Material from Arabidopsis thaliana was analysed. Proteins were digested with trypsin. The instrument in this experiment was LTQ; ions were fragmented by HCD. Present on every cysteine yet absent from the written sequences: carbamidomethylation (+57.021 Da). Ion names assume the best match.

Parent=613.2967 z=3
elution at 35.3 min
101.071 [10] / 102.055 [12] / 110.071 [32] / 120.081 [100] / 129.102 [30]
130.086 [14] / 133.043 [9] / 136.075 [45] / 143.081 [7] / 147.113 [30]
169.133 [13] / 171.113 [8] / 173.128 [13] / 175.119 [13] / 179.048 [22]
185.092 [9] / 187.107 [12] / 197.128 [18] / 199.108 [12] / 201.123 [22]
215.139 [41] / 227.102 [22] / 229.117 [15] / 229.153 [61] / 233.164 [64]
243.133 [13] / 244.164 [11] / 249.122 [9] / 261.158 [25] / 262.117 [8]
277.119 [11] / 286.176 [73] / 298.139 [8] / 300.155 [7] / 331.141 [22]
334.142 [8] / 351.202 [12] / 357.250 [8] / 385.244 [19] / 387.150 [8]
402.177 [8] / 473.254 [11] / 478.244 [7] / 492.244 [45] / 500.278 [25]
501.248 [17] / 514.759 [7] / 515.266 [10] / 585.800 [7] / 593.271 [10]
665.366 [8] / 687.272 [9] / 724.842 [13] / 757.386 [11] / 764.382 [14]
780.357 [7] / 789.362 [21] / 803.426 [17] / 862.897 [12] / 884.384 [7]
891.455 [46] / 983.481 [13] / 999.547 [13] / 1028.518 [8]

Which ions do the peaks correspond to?
147.113: y1 | 351.202: y3 | 665.366: y7 | 891.455: y9 | 1028.518: y10 | 514.759: y10++ | 585.800: y12++ | 724.842: y14++ | 789.362: y15++ | 862.897: y16++ | 261.158: b2 | 129.102: y1-H2O | 130.086: y1-NH3 | 780.357: y15-H2O++ | 233.164: a2 | 102.055: E immonium | 110.071: H immonium | 120.081: F immonium | 136.075: Y immonium

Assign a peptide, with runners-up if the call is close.
IFEYDAAHPEGSGIGFK (99%)

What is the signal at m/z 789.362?
The peak at m/z 789.362 is y15++: the last 15 residues (EYDAAHPEGSGIGFK), charge 2+.

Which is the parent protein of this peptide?
Trifunctional UDP-glucose 4,6-dehydratase/UDP-4-keto-6-deoxy-D-glucose 3,5-epimerase/UDP-4-keto-L-rhamnose-reductase RHM3 (RHM3, Q9LH76), residues 483 to 499; number of other genes with the same peptide: 1.

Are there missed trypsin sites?
None.

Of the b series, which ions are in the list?
b2.